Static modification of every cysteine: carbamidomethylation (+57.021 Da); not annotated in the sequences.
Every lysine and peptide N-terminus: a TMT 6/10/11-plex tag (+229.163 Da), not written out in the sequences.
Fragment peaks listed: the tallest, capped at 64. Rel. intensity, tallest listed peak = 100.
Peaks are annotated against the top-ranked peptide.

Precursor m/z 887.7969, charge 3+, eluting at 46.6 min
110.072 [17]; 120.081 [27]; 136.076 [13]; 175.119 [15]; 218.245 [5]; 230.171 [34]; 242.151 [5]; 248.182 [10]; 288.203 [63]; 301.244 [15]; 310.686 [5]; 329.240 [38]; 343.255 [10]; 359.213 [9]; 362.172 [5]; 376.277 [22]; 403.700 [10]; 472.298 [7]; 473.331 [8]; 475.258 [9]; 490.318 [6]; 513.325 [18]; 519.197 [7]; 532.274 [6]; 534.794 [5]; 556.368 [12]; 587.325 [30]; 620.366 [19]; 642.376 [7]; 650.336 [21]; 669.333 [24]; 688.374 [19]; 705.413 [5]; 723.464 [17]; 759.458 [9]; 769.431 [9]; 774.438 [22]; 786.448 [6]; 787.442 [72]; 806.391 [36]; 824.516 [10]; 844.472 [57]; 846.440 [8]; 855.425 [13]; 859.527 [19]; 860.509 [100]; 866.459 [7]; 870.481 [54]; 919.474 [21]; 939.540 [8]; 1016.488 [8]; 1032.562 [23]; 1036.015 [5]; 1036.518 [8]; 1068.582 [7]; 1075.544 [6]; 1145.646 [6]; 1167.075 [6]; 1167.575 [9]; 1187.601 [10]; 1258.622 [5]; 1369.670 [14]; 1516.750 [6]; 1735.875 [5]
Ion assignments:
imm H 110.072
imm F 120.081
y1 175.119
intact tag 230.171
y2 288.203
a1 301.244
b1 329.240
y6²⁺ 403.700
b3 513.325
int. HHED 519.197
y4 532.274
y5 669.333
b5 723.464
y6 806.391
b6 824.516
y7 919.474
b7 939.540
y8 1032.562
b8 1068.582
y9 1145.646
y20²⁺ 1167.075
y20²⁺+i 1167.575
b19²⁺ 1187.601
b11 1369.670
b12 1516.750
Call: VPSPLTDEEGDFILIHHEDLR
Estimated confidence: confident, 99%
Lower-ranked matches: none close
Molecular formula: C116[13C]4H186N29[15N]O38
Calculated mass: 2660.3649 Da
Mass error: +1.5 ppm
Share of listed intensity explained: 41%
Cleavages seen: 15 of 20
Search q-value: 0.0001
Precursor neutral mass: 2660.369 Da
Order taken from the database: P2-S3, P4-L5, E9-D11, E18-D19

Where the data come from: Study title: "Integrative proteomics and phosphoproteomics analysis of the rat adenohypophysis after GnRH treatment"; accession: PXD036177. Biological source: Rattus norvegicus. Conditions of this sample: material: adenohypophysis; multiplexed conditions: negative control and GnRH (gonadorelin) treated. Protease: trypsin. The spectra come from Q Exactive HF, and fragmentation was by HCD.